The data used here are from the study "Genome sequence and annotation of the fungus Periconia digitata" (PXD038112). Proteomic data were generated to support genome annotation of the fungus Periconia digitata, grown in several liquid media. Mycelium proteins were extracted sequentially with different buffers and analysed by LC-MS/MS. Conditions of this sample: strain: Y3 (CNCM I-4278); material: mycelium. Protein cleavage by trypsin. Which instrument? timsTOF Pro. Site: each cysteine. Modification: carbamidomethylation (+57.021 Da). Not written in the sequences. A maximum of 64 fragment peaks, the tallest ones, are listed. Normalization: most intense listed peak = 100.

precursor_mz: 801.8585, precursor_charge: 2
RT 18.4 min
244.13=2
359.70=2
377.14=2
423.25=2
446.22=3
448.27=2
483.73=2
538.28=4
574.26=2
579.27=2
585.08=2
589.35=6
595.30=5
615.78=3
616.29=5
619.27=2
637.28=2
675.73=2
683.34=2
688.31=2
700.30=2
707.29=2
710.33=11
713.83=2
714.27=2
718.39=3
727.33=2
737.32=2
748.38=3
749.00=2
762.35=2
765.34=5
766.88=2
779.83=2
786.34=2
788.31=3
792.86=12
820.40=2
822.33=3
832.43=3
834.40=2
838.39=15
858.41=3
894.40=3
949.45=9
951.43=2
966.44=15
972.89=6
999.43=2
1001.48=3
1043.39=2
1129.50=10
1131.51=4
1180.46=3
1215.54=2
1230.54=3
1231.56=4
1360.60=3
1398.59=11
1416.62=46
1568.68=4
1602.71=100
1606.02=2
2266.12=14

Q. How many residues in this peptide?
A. Its length is 14 residues.

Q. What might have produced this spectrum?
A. SVGETYQQDGDYIK (prob. 99%)

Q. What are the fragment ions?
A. {"244.13": "b3", "423.25": "y3", "483.73": "y8++", "538.28": "y4", "595.30": "y5", "615.78": "y10++", "619.27": "b6-H2O", "637.28": "b6", "700.30": "y12-NH3++", "710.33": "y6", "765.34": "b7", "792.86": "p-H2O++", "838.39": "y7", "966.44": "y8", "1129.50": "y9", "1180.46": "b11", "1230.54": "y10", "1398.59": "y12-H2O", "1416.62": "y12", "1602.71": "p"}

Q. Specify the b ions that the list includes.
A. b3, b6, b7 and b11.

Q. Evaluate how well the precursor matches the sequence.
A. Theory gives m/z 801.8677; the error is then -11.5 ppm.

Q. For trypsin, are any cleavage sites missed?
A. Missed cleavages: none.

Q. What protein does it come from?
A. K Homology domain-containing protein (PDIGIT_LOCUS11801, A0A9W4UNR5), residues 114 to 127.